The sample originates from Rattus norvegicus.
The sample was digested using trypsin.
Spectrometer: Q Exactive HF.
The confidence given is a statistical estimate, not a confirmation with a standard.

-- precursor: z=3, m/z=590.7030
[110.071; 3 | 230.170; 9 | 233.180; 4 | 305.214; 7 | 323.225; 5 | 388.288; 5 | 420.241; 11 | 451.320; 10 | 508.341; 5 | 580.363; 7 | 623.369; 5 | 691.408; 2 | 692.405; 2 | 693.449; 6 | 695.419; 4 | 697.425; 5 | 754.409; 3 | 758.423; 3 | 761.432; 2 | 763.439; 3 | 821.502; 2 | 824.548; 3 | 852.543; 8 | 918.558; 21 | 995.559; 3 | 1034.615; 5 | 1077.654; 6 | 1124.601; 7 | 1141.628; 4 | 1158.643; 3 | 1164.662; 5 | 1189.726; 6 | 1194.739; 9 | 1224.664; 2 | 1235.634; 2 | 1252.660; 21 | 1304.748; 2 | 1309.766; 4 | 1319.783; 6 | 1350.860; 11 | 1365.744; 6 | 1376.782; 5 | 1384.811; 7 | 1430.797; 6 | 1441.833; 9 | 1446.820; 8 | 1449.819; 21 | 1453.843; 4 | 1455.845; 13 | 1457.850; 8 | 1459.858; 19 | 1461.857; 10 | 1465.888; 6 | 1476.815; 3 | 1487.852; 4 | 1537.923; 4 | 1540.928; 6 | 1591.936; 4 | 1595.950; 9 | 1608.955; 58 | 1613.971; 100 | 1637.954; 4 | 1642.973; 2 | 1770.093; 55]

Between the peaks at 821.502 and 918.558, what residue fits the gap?
Observed difference: 97.056. Matching residue: proline (P). Residue mass: 97.053.

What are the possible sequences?
1. [+304.2071]-DK[+304.2071]PQLEK[+304.2071]: firm, 99%

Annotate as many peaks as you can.
305.214	tag ion
420.241	b1
451.320	y1
580.363	y2
693.449	y3
821.502	y4
824.548	a2
852.543	b2
918.558	y5
1077.654	b4
1319.783	b6
1350.860	y6
1770.093	p

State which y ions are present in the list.
y1, y2, y3, y4, y5 and y6.

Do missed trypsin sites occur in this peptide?
It has none.

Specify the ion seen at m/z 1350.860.
Identity of m/z 1350.860: y6 - the last 6 residues (KPQLEK), charge 1+.